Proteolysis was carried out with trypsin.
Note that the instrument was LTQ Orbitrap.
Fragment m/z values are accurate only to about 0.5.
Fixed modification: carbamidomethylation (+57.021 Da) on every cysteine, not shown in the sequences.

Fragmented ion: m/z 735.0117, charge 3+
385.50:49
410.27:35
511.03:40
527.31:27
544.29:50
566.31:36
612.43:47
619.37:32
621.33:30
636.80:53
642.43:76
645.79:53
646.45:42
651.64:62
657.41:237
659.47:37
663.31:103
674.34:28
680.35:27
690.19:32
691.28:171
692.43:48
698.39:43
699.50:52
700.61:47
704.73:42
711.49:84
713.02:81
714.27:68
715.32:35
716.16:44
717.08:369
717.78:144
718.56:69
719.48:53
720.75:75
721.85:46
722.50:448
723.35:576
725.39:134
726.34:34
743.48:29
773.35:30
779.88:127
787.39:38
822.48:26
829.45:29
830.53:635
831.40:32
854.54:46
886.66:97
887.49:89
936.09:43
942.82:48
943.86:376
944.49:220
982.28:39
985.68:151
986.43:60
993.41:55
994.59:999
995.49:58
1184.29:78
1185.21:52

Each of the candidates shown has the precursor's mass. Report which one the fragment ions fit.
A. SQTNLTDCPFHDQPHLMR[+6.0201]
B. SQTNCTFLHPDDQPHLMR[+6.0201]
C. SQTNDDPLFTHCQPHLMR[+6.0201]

A, which is SQTNLTDCPFHDQPHLMR[+6.0201]. Matched b and y ion counts: 12 for A, 7 for B and 8 for C.

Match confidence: near certain
Peak assignments: y5+ (659.47), y6+ (787.39), y11++ (722.50), y12++ (779.88), y13++ (830.53), y14++ (886.66), y15++ (943.86), y16++ (994.59), y16+++ (663.31), y16-H2O++ (985.68), y16-H2O+++ (657.41)